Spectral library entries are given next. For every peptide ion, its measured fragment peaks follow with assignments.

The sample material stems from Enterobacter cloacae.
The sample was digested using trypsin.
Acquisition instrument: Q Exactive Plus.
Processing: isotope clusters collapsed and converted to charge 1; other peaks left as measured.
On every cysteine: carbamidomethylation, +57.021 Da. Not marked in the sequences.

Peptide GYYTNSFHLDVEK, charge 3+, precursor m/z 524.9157
<pre>
110.072,"104" "imm H"
119.050,"40"
120.081,"129" "imm F"
129.066,"39"
129.103,"171" "y1-H2O+"
130.087,"93" "y1-NH3+"
131.082,"41"
136.076,"1000" "imm Y"
147.113,"148" "y1+"
159.077,"66"
159.092,"32"
175.119,"60"
192.102,"65"
193.097,"590" "a2+"
199.072,"22"
216.098,"90" "int TN"
217.082,"31"
221.093,"48" "b2+"
223.109,"28"
237.123,"81" "int YT-CO"
256.094,"22"
258.145,"75" "y2-H2O+"
265.118,"57" "int YT"
276.159,"51" "y2+"
301.057,"27"
366.177,"23" "int HLD"
375.225,"58" "y3+"
418.230,"21"
461.247,"40"
490.251,"65" "y4+"
603.337,"89" "y5+"
608.316,"72"
645.362,"58"
694.362,"30"
699.373,"22"
714.321,"23"
740.395,"147" "y6+"
782.416,"83"
815.363,"26"
818.453,"69"
819.454,"151"
887.463,"80" "y7+"
942.429,"24"
947.548,"25"
968.497,"90"
974.494,"117" "y8+"
978.429,"30"
990.481,"21"
1043.474,"21"
1071.518,"26" "y9-NH3+"
1077.505,"21"
1083.529,"47"
1088.540,"166" "y9+"
1119.526,"35"
1189.589,"134" "y10+"
1196.605,"62"
1199.565,"49"
1307.634,"27"
1323.620,"22"
1335.630,"31" "y11-NH3+"
1352.649,"70" "y11+"
1412.684,"28"
1459.677,"22"
1469.702,"36"
</pre>
ID confidence: near certain

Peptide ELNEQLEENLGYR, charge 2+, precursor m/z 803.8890
<pre>
115.087,"41"
120.081,"88"
127.087,"45"
129.066,"45"
129.103,"98"
136.076,"108" "imm Y"
143.118,"53" "int LG-CO"
158.092,"49" "y1-NH3+"
171.113,"53" "int LG"
175.119,"258" "y1+"
197.129,"187"
199.051,"154"
201.124,"47"
207.114,"96"
215.139,"308" "a2+"
216.098,"83" "int NE-CO"
225.124,"115" "b2-H2O+"
226.083,"92" "int NE-H2O"
228.135,"70" "int LN"
235.108,"50"
240.099,"44" "int EQ-H2O"
243.132,"133" "b2+"
244.093,"213" "int NE"
258.110,"62" "int EQ"
338.184,"95" "y2+"
339.166,"264" "b3-H2O+"
357.177,"108" "b3+"
372.151,"99" "int NEQ"
395.205,"291" "y3+"
440.213,"79"
450.202,"42"
468.208,"197" "b4-H2O+"
485.238,"41" "int LNEQ"
486.225,"109" "b4+"
508.288,"68" "y4+"
579.786,"50"
586.301,"42"
589.337,"45"
597.254,"49" "b5-NH3+"
622.332,"256" "y5+"
672.357,"44"
698.290,"39"
751.376,"386" "y6+"
762.395,"146"
783.386,"43"
788.378,"77"
799.397,"48"
862.413,"162" "y7-H2O+"
880.418,"871" "y7+"
912.479,"57"
975.500,"41" "y8-H2O+"
993.503,"1000" "y8+"
1103.558,"57" "y9-H2O+"
1104.546,"172"
1121.561,"441" "y9+"
1158.563,"257"
1174.588,"52"
1215.578,"46"
1250.605,"145" "y10+"
1289.611,"59"
1347.627,"57" "y11-NH3+"
1356.609,"73"
1364.654,"291" "y11+"
1608.777,"945"
</pre>
ID confidence: near certain

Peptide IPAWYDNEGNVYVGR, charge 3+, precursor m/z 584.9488
<pre>
127.087,"122"
129.102,"214"
130.086,"97"
136.076,"474" "imm Y"
141.102,"71" "int PA-CO"
143.082,"60"
143.118,"196"
147.113,"154"
157.133,"84"
158.092,"53" "y1-NH3+"
159.092,"164" "imm W"
169.097,"78" "int PA"
171.112,"86"
172.071,"69" "int GN"
175.119,"307" "y1+"
183.150,"52" "a2+"
185.092,"66"
185.128,"60"
186.124,"100" "int NV-CO"
197.128,"72"
199.181,"77"
200.103,"58"
200.140,"89"
201.123,"76"
211.144,"62" "b2+"
214.119,"125" "int NV"
215.139,"60"
226.119,"59"
227.176,"52"
232.140,"203" "y2+"
233.165,"71"
235.144,"167"
240.098,"86"
240.171,"59"
244.131,"54"
260.198,"55"
278.115,"52"
282.181,"65" "b3+"
311.138,"55"
331.210,"426" "y3+"
355.176,"118" "int PAW"
415.202,"52"
468.262,"90" "b4+"
471.270,"78"
494.273,"1000" "y4+"
518.241,"74" "int PAWY"
561.329,"59"
568.260,"71"
593.343,"316" "y5+"
602.390,"70"
631.322,"52" "b5+"
633.276,"109"
707.383,"172" "y6+"
729.462,"95"
746.355,"95" "b6+"
747.385,"149" "y7-NH3+"
764.408,"241" "y7+"
827.504,"58"
844.532,"90"
860.397,"241" "b7+"
907.485,"115"
1137.629,"101"
1160.501,"51" "b10+"
1168.643,"254"
</pre>
ID confidence: near certain

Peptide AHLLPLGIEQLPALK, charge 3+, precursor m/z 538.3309
<pre>
120.081,"95"
129.066,"49"
129.103,"76" "y1-H2O+"
130.087,"45" "y1-NH3+"
136.076,"33"
143.119,"114" "int LG-CO"
147.113,"104" "y1+"
167.056,"65"
169.098,"126" "int PA"
171.114,"49" "int LG"
175.120,"47"
183.150,"33" "int LP-CO"
209.104,"162" "b2+"
211.145,"27" "int LP"
215.140,"33"
240.099,"127" "int EQ-H2O"
251.151,"26" "int HL"
258.109,"70" "int EQ"
260.198,"129" "y2+"
261.161,"34"
278.155,"45"
282.182,"163" "int LPA"
299.062,"303"
301.060,"268"
322.188,"540" "b3+"
331.236,"65" "y3+"
353.184,"52" "int IEQ-H2O"
359.029,"29"
361.028,"39"
371.195,"35" "int IEQ"
392.231,"68"
393.222,"29"
407.276,"50" "a4+"
416.041,"31"
417.036,"155"
419.243,"30"
428.288,"1000" "y4+"
435.273,"550" "b4+"
476.264,"38"
504.244,"97"
505.111,"40"
521.277,"29"
532.328,"193" "b5+"
541.373,"220" "y5+"
589.349,"198"
618.329,"45"
645.410,"62" "b6+"
651.425,"26"
652.408,"139" "y6-NH3+"
669.434,"210" "y6+"
674.439,"122" "a7+"
689.368,"27"
702.433,"883" "b7+"
763.444,"35"
780.464,"160" "y7-H2O+"
798.475,"466" "y7+"
815.522,"162" "b8+"
849.370,"65"
963.458,"27"
968.582,"98" "y9+"
1020.570,"37"
1072.617,"30" "b10+"
1147.577,"166"
1149.598,"46"
</pre>
ID confidence: near certain